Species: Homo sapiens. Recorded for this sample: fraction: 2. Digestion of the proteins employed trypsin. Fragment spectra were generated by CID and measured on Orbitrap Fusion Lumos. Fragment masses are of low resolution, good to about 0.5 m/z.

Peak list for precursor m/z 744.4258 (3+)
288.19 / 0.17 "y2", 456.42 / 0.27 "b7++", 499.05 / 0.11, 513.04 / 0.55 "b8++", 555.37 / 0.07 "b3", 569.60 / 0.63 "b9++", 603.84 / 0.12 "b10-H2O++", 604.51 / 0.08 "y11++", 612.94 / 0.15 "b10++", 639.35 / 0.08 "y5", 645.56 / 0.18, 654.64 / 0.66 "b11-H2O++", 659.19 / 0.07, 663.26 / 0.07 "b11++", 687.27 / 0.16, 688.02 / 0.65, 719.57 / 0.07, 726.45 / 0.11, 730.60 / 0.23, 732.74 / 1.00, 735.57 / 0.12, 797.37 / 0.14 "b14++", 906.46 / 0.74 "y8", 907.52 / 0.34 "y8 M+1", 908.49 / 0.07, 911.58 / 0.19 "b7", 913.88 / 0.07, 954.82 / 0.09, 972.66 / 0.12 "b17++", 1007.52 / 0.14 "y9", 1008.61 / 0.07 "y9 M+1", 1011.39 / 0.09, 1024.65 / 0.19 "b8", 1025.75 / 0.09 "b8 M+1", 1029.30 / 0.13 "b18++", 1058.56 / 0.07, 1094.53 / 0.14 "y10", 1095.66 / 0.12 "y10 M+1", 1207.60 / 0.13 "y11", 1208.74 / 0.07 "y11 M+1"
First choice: (tmt)-LVIGQNGILSTPAVSC(triox)IIR (confidence 40%)
Observed mass: 2230.256 Da